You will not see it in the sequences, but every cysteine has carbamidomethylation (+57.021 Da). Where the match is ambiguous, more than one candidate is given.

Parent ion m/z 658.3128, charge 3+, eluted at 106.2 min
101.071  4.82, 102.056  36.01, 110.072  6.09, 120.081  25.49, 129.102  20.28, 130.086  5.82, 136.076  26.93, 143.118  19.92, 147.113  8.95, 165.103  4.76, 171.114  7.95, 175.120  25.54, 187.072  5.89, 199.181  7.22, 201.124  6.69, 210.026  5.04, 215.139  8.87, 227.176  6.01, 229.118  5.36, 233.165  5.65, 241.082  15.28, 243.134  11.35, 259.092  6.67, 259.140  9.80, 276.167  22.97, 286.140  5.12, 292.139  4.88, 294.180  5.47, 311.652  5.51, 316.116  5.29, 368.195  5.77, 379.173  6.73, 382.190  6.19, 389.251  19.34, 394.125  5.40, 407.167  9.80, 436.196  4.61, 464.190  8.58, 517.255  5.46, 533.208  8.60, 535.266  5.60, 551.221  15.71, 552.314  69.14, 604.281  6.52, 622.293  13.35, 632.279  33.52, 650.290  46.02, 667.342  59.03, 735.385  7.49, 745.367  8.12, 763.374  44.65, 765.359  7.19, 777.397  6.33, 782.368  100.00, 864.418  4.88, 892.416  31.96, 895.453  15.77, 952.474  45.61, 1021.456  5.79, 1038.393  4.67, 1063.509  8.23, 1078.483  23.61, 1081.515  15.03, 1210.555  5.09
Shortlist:
- DGPHGSVLEEGLDDYLTR	99%
Modified residues: none; Monoisotopic mass: 1971.9174 Da; Error: -0.4 ppm; Share of listed intensity explained: 85%; Backbone bonds with an ion: 14 of 17; Protein match: Centrosomal protein of 120 kDa (CEP120, Q8N960); Observed mass: 1971.917 Da
Peak identities: 175.120 y1+, 276.167 y2+, 389.251 y3+, 552.314 y4+, 667.342 y5+, 782.368 y6+, 895.453 y7+, 952.474 y8+, 1081.515 y9+, 1210.555 y10+, 407.167 b4+, 464.190 b5+, 551.221 b6+, 650.290 b7+, 763.374 b8+, 382.190 b8++, 892.416 b9+, 1021.456 b10+, 1078.483 b11+, 259.140 y2-NH3+, 1063.509 y9-H2O+, 533.208 b6-H2O+, 632.279 b7-H2O+, 745.367 b8-H2O+, 379.173 a4+, 436.196 a5+, 622.293 a7+, 864.418 a9+, 143.118 GL-CO internal, 171.114 GL internal, 187.072 EG internal, 201.124 LD-CO internal, 215.139 LT internal, 229.118 LD internal, 241.082 EE-H2O internal, 243.134 LE internal, 259.092 EE internal, 286.140 GLD internal, 292.139 GPH internal, 316.116 EEG internal, 394.125 DDY internal, 102.056 Imm-E, 110.072 Imm-H, 136.076 Imm-Y

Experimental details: This one is from Homo sapiens. Centrosomes purified from human material in two independent preparations; proteins analysed by nanoLC-MS/MS on a Q Exactive. Sample conditions: material: purified centrosomes; extract: centrosome fraction; method: nanoLC-MS/MS, Q Exactive. Proteins were proteolysed with trypsin. Precursor fragmentation: HCD.